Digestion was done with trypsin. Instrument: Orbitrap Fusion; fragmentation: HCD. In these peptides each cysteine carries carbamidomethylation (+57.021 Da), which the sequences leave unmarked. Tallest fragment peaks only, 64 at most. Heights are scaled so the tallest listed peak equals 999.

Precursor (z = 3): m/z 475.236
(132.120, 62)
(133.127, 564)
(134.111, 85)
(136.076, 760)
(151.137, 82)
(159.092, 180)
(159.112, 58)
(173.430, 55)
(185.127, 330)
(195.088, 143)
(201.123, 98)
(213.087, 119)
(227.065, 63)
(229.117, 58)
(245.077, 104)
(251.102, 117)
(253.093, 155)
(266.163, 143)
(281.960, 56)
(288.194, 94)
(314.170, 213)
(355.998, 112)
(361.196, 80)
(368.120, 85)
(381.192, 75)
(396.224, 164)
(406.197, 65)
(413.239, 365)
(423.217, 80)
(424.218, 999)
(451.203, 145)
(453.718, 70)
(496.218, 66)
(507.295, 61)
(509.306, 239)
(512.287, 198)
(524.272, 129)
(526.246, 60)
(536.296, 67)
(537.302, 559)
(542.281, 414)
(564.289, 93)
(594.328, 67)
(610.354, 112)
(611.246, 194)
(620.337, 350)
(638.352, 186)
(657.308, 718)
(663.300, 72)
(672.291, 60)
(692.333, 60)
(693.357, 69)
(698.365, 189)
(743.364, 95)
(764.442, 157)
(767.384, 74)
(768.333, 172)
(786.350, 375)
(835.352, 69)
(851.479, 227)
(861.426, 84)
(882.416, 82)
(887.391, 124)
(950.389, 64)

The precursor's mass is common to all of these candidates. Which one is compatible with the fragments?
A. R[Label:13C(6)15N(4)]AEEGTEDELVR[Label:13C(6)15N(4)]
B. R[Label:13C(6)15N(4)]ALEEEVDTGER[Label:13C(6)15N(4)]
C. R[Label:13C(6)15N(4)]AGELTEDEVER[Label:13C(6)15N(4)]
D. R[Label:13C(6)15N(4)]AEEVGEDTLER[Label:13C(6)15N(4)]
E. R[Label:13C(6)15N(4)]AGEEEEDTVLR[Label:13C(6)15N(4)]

R[Label:13C(6)15N(4)]AGELTEDEVER[Label:13C(6)15N(4)], listed as C. Matched ions (b and y): 1 for A, 2 for B, 11 for C, 2 for D and 2 for E.

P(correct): 99%
Assignments: y1 185.13, y2 314.17, y3 413.24, y4 542.28, y5 657.31, y6 786.35, y7 887.39, b4 424.22, b5 537.30, b6 638.35, b8 882.42, y4-H2O 524.27, y6-H2O 768.33, b6-H2O 620.34, a4 396.22, a5 509.31, a6 610.35, int EV-CO 201.12, int ED-H2O 227.07, int EV 229.12, int ED 245.08